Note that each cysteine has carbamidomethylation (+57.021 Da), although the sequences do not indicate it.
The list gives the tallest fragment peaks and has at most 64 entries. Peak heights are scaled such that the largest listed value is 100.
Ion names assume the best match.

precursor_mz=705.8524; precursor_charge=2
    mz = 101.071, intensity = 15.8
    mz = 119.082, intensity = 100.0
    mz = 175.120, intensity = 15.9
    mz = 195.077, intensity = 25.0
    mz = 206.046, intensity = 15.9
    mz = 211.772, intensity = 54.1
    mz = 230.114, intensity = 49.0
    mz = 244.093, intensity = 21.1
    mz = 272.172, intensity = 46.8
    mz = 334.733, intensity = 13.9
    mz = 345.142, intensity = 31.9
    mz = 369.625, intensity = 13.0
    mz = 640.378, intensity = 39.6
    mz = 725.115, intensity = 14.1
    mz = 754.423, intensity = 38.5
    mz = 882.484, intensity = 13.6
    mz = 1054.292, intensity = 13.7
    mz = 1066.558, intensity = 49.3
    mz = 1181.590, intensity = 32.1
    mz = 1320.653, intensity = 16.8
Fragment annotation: imm. Q at 101.07, y1 at 175.12, b2 at 230.11, int(QD) at 244.09, y2 at 272.17, b3 at 345.14, y6 at 640.38, y7 at 754.42, y8 at 882.48, y10 at 1066.56, y11 at 1181.59
Peptide: TQDPSQNPASIPR
Estimated confidence: 99%
PTMs: none
Formula: C58H95N19O22
Theoretical neutral mass: 1409.6899 Da
Mass error: +0.2 ppm
Matched intensity: 57%
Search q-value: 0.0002
Protein: Pilus assembly protein FimV (fimV, Q0K8H2)
Organism: Cupriavidus necator
Neutral mass: 1409.690 Da
Order not fixed by the main ion series: T1-Q2, P4-S5, P8-I11

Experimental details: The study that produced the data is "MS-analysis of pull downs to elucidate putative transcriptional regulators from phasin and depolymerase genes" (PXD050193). This sample is of Cupriavidus necator H16 origin. Digestion: trypsin. Which instrument? Q Exactive HF. The software merged each recognised isotope cluster into one peak at charge 1.